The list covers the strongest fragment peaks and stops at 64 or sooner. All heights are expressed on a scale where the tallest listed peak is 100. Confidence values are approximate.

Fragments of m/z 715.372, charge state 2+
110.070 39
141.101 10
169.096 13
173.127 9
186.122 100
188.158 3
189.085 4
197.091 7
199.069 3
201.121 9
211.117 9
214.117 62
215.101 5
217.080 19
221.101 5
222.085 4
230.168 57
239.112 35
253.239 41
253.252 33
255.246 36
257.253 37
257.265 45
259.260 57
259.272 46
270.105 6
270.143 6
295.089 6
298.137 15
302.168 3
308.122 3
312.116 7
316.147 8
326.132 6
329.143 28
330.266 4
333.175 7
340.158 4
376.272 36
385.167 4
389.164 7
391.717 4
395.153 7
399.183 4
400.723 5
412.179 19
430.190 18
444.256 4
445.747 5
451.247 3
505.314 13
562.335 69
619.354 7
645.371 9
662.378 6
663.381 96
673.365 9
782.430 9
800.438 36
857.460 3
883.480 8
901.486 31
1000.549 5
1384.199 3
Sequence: NVDTVTHTGEK[+229.1629]
Confidence: high
Modified residues: a TMT 6/10/11-plex tag on K11
Calculated monoisotopic mass: 1428.7412 Da
Source protein: NADH dehydrogenase (Ubiquinone) Fe-S protein 6 (MGAL_10B018221, A0A8B6BV15)
Organism: Mytilus galloprovincialis
Stretches of unproven order: N1-V2
Fragment ions:
110.070 imm H
173.127 internal TV-28
186.122 a2
189.085 internal DT-28
197.091 b2-17
199.069 internal DT-18
201.121 internal TV
211.117 internal TH-28
214.117 b2
215.101 internal VD
217.080 internal DT
221.101 internal TH-18
230.168 whole tag
239.112 internal TH
298.137 internal VDT-18
302.168 internal TVT
312.116 b3-17
316.147 internal VDT
329.143 b3
340.158 internal THT
376.272 y1
391.717 y5-18^2
400.723 y5^2
412.179 b4-18
430.190 b4
451.247 y6^2
505.314 y2
562.335 y3
645.371 y4-18
663.381 y4
782.430 y5-18
800.438 y5
883.480 y6-18
901.486 y6
1000.549 y7

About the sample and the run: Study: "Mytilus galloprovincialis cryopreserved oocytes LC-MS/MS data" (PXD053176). Sampled organism(s): Mytilus galloprovincialis. Experimental condition: material: oocytes; multiplexed conditions: seawater control, DMSO 1.5 M, ethylene glycol 1.5 M, each cryoprotectant with flash freezing or monitored slow freezing; fraction: 1. The enzyme used for digestion was trypsin. What were the spectra measured on? LTQ Orbitrap Elite.